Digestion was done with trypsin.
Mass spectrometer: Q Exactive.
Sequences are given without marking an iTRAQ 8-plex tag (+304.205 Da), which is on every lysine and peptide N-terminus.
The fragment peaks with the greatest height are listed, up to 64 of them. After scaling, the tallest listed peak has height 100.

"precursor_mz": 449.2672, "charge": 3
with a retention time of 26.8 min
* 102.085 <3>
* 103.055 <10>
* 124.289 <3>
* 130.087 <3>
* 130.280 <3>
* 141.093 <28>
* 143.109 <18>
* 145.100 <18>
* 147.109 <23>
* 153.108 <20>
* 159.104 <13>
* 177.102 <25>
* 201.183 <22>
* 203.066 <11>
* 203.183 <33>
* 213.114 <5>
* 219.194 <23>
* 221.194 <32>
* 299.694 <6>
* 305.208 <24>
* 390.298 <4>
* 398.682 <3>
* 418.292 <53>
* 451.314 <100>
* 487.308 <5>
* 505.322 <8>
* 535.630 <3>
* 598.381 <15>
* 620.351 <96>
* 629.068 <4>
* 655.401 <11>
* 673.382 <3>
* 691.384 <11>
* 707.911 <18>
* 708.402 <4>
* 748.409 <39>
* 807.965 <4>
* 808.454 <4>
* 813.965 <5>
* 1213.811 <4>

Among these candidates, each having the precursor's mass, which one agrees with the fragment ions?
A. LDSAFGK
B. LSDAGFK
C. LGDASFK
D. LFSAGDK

The answer is B, LSDAGFK. Matched fragment ions of the b and y series: 5 for A, 9 for B, 5 for C and 2 for D.

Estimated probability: 99%
Peak annotations: 451.314: y1, 598.381: y2, 299.694: y2++, 655.401: y3, 418.292: b1, 505.322: b2, 620.351: b3, 691.384: b4, 748.409: b5, 673.382: b4-H2O, 390.298: a1, 203.066: int(SD), 305.208: intact tag